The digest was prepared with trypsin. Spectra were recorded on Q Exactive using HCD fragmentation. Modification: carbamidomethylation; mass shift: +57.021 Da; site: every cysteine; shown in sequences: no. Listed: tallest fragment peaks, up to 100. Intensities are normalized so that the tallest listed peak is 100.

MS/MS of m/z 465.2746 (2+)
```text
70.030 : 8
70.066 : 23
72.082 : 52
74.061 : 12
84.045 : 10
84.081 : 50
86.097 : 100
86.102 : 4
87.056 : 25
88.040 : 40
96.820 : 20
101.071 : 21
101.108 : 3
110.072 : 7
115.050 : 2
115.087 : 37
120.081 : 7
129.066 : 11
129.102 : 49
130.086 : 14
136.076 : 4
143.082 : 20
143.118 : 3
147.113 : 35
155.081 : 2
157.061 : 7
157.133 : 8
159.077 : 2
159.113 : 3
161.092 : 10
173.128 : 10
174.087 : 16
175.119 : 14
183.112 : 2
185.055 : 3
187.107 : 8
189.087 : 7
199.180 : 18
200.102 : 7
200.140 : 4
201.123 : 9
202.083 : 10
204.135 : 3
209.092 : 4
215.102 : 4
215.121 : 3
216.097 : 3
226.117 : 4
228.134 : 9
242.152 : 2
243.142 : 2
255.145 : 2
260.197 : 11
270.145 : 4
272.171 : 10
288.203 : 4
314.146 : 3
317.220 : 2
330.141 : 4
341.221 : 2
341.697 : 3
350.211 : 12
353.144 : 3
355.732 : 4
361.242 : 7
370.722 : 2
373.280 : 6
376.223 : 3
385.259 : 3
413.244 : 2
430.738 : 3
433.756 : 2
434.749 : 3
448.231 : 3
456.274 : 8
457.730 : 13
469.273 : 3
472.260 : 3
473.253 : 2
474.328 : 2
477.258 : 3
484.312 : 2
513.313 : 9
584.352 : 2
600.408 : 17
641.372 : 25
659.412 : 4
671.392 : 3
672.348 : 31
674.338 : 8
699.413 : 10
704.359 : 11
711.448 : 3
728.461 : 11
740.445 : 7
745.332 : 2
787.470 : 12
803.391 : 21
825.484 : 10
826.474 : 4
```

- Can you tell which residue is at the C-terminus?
  K, lysine.

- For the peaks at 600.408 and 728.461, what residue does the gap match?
  The step is 128.053; glutamine (Q) has residue mass 128.059 and matches it.

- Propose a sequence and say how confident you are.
  NSQVQLIK
Certainty: secure, 98%

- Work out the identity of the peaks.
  {"immonium L/I": 86.097, "immonium V": 72.082, "immonium K-NH3": 84.081, "y1-H2O": 129.102, "y1": 147.113, "a1": 87.056, "immonium Q": 101.071, "y5": 600.408, "a2": 174.087, "y1-NH3": 130.086, "y2": 260.197, "y6": 728.461, "b2": 202.083, "immonium Q-NH3": 84.045, "y3": 373.280, "b3": 330.141, "internal QVQL": 469.273, "immonium K": 101.108, "b2-NH3": 185.055, "y4-NH3": 484.312}

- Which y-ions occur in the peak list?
  y1, y2, y3, y5 and y6.